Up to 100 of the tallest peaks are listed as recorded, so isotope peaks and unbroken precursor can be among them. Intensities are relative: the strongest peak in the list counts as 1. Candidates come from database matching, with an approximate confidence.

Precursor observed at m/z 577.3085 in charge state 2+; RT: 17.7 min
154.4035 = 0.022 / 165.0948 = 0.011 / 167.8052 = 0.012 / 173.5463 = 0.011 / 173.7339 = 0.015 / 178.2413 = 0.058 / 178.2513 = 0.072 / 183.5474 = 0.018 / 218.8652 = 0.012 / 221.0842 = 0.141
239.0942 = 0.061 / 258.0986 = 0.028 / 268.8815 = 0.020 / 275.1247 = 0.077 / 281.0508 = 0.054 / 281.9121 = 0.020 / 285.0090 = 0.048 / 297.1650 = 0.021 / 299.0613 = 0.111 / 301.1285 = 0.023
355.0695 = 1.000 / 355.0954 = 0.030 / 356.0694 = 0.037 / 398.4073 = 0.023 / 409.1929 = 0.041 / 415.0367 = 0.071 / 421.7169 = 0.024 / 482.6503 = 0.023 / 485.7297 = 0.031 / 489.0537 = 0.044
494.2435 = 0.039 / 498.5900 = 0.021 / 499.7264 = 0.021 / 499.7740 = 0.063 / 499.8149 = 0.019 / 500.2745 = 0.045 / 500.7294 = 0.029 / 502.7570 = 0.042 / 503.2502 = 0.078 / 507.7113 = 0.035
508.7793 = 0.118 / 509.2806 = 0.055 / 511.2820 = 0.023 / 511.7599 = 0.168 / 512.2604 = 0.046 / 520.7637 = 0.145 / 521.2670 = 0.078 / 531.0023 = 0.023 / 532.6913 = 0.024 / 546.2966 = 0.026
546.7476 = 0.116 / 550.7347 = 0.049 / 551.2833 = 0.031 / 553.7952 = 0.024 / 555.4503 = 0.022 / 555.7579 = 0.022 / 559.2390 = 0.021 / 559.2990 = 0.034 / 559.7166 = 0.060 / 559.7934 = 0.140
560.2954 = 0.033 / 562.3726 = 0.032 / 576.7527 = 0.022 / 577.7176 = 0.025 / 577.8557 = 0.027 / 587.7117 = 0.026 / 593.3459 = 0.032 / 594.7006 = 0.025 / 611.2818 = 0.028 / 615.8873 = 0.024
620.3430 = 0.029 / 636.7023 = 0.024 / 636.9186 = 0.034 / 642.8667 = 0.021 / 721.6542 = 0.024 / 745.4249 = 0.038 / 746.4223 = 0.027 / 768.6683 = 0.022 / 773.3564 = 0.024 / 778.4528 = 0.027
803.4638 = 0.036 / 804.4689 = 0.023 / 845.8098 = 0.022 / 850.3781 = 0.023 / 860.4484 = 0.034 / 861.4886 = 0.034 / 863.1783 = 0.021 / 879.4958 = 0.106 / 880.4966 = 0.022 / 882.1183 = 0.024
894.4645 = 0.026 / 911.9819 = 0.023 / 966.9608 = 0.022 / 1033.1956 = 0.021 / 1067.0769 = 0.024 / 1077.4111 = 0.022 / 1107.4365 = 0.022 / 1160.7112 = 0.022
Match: HHTKVQYQL
Reliability: 0.99
PTMs: none
Molecular formula: C52H80N16O14
Calculated mass: 1152.6040 Da
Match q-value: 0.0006
Source protein: ATP-binding cassette sub-family A member 2 (ABCA2, Q9BZC7)
Organism: Homo sapiens
Order not fixed by the main ion series: K4-V5, Q6-Y7
Peak identities: b2 at 275.1247, y8-H2O^2+ at 499.7740, y8-H2O^2+ M+1 at 500.2745, b8-H2O^2+ at 502.7570, b8-NH3^2+ at 503.2502, y8^2+ at 508.7793, y8^2+ M+1 at 509.2806, b8^2+ at 511.7599, b8^2+ M+1 at 512.2604, y4 at 551.2833, y6 at 778.4528, y7-H2O at 861.4886, y7 at 879.4958, y7 M+1 at 880.4966, b7 at 894.4645

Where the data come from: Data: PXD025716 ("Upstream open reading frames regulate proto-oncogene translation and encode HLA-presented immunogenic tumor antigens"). The sample analysed here came from Homo sapiens. Experimental condition: material: CD34-enriched hematopoietic progenitor cells from mobilized blood; clinical group: benign (no hematological malignancy); extract: HLA class I peptides (W6/32 immunoaffinity); method: nano-LC-MS/MS, Orbitrap Fusion Lumos, CID, positive. Protease: none. These are CID spectra.